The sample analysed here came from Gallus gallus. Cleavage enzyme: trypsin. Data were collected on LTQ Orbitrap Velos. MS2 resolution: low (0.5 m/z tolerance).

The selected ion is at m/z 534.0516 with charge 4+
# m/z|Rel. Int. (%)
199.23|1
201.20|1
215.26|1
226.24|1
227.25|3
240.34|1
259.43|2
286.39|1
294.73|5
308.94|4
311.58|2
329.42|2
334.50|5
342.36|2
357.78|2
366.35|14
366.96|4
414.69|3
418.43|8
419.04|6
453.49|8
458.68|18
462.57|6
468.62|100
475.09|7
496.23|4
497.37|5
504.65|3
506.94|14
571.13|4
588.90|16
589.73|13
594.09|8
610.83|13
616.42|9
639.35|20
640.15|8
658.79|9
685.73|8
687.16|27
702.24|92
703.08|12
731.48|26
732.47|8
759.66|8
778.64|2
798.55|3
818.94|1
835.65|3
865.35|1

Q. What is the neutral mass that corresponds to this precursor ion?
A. 2132.177 Da, i.e. (m/z − 1.00728) × 4.

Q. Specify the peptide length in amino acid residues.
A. Residues: 18.

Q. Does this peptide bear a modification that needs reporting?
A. Yes. What should be reported: oxidation on M1.

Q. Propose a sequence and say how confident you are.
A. M[Oxidation]RVNVDPEDLIPKLPKPR (confidence 0.99)

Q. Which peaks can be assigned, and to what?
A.
  497.37 y4
  835.65 y7
  418.43 y7 2+
  475.09 y8 2+
  588.90 y10 2+
  702.24 y12 2+
  468.62 y12 3+
  759.66 y13 2+
  506.94 y13 3+
  616.42 b5
  308.94 b5 2+
  731.48 b6
  366.35 b6 2+
  610.83 y16 3+ or y5
  732.47 b6 M+1